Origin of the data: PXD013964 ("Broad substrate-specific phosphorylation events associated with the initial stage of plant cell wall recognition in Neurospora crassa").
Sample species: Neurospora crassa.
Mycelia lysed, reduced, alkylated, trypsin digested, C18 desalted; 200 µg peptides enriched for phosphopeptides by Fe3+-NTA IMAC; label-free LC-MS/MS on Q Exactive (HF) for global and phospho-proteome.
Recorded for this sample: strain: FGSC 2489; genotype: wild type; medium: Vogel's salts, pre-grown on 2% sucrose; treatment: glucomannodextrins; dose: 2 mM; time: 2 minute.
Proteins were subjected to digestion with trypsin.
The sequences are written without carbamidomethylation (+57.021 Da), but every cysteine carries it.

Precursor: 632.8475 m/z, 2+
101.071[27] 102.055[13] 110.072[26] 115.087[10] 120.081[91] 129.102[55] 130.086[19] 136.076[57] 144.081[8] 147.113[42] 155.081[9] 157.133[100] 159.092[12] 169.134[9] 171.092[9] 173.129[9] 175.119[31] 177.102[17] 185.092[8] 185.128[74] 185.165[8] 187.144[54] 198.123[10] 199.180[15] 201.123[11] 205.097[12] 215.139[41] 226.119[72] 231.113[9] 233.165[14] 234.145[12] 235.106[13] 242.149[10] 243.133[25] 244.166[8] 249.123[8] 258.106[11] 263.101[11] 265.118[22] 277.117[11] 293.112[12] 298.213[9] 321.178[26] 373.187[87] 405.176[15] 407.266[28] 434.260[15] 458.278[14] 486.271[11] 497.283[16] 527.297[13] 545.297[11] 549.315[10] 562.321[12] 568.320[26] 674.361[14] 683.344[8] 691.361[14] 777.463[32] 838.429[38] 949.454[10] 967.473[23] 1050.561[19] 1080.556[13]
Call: ALLEFEQLSSK [90%]
Modifications: none; Elemental formula: C57H93N13O19; Monoisotopic mass: 1263.6711 Da; Share of listed intensity explained: 42%; Bond coverage: 9 of 10; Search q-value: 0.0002; From protein: Rho GTPase activator Rga (NCU07688, V5INV2); Species: Neurospora crassa; Measured neutral mass: 1263.680 Da; Order not shown by the fragments: A1-L2
Fragment matches: y_1 +K 147.113, y_2 +S 234.145, y_3 +S 321.178, y_4 +L 434.260, y_5 +Q 562.321, y_6 +E 691.361, y_7 +F 838.429, y_8 +E 967.473, y_9 +L 1080.556, b_2 +AL 185.128, b_3 +L 298.213, y_1-18 129.102, y_1-17 130.086, y_5-17 545.297, y_8-18 949.454, a_2 157.133, internal FEQ 405.176, imm. Q 101.071, imm. E 102.055, imm. F 120.081